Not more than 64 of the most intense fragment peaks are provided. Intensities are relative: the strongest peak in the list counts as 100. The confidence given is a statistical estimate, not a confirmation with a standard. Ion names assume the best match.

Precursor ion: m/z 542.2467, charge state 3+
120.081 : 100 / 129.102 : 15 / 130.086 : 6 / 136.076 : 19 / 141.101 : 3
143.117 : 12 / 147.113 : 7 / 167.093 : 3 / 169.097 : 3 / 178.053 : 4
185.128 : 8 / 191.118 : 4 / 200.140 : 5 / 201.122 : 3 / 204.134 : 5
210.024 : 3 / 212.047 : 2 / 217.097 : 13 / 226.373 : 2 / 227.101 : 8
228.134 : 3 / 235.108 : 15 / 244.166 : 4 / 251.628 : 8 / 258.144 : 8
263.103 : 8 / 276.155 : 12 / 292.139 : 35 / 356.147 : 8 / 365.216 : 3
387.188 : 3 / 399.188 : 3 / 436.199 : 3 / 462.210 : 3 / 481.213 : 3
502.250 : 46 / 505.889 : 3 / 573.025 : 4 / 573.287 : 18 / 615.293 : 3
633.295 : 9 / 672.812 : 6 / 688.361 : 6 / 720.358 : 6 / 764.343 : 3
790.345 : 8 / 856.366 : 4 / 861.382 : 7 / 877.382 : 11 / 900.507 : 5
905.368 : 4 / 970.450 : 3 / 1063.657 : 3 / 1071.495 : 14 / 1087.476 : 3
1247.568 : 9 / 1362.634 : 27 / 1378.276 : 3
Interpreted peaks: 147.113 = y1 +K | 276.155 = y2 +E | 502.250 = y4 +PE | 251.628 = y4++ | 573.287 = y5 +A | 720.358 = y6 +F | 970.450 = y8 +SY | 1071.495 = y9 +T | 633.295 = y10++ +H(cam) | 1362.634 = y11 +P | 263.103 = b2 +FD | 905.368 = b7 | 129.102 = y1-H2O | 130.086 = y1-NH3 | 258.144 = y2-H2O | 387.188 = y3-H2O | 1247.568 = y10-H2O | 672.812 = y11-H2O++ | 235.108 = a2 | 877.382 = a7 | 141.101 = int(AP-CO) | 169.097 = int(AP) | 227.101 = int(PE) | 292.139 = int(PH(cam)) | 356.147 = int(PEE) | 120.081 = immonium F | 136.076 = immonium Y
Peptide call: FDPH(cam)TSYFAPEEK
Reliability: fairly confident, 90%
Next best: -
Modified residues: carbamidomethylation on H4
Chemical formula: C75H101N17O24
Calculated monoisotopic mass: 1623.7205 Da
Matched intensity: 75%
Bonds covered: 9 of 12
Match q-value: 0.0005
Precursor neutral mass: 1623.718 Da

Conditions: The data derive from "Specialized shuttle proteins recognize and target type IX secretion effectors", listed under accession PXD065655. The specimen is from Flavobacterium johnsoniae. The sample: strain: CJ1827 (streptomycin-resistant derivative of ATCC 17061); material: cell lysate; medium: Casitone Yeast Extract (CYE); extract: anti-GFP co-immunoprecipitation after DSSO cross-linking. Enzymatic digestion was performed using trypsin. The instrument in this experiment was Q Exactive Plus. Where isotope peaks gave a fragment's charge, it was converted to its singly charged m/z.